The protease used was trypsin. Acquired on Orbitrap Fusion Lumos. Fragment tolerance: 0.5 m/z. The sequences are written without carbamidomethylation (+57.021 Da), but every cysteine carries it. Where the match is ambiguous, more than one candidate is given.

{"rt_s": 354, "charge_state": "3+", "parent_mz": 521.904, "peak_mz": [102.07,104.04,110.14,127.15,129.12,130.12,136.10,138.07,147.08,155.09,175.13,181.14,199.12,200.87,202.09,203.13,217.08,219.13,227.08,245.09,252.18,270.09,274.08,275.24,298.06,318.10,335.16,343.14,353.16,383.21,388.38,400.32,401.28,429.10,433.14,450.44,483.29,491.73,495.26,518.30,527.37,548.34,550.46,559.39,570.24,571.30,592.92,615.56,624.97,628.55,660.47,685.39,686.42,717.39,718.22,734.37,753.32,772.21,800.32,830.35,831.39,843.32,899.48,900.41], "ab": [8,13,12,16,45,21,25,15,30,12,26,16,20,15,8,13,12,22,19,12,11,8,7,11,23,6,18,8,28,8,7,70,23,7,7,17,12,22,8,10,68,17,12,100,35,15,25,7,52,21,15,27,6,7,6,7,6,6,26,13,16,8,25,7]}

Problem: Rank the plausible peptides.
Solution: EDAMAM(+15.99)VDHCLKK
Estimated confidence: high, 99%
Also possible: none

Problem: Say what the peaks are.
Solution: 102.07: a(1), 104.04: Imm-M, 110.14: Imm-H, 129.12: y(1)-H2O, 138.07: y(2)^2, 147.08: y(1), 217.08: a(2), 227.08: b(2)-H2O, 245.09: b(2), 275.24: y(2), 388.38: y(3), 429.10: b(4)-H2O, 450.44: y(7)^2, 518.30: b(5), 548.34: y(4), 550.46: y(9)-H2O^2, 559.39: y(9)^2, 624.97: y(10)^2, 660.47: y(11)^2, 685.39: y(5), 686.42: y(5) M+1, 800.32: y(6), 899.48: y(7), 900.41: y(7) M+1

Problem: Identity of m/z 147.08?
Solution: Identity of m/z 147.08: y(1) - the last residue (K), charge 1+.

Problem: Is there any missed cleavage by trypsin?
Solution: 1 missed: after K12.